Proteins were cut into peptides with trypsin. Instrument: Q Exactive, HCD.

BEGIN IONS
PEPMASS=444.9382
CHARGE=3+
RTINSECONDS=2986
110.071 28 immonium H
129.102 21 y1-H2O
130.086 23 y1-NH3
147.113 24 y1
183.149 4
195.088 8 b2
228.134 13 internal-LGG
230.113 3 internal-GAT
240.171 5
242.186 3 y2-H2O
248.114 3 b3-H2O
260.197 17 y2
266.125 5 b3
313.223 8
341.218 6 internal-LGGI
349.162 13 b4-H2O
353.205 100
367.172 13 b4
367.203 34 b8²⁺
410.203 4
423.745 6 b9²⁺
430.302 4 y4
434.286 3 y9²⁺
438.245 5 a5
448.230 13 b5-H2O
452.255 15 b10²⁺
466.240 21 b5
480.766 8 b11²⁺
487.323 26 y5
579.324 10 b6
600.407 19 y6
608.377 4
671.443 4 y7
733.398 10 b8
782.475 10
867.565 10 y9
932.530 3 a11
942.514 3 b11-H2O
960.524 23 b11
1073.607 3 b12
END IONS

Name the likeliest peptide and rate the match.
{"HGATVLT(-h2o)ALGGILK": "90%"}

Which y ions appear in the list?
y1, y2, y4, y5, y6, y7 and y9.

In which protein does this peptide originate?
Myoglobin (MB, P02144), residues 65 to 78.

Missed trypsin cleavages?
No missed cleavages.

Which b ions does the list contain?
b2, b3, b4, b5, b6, b8, b9, b10, b11 and b12.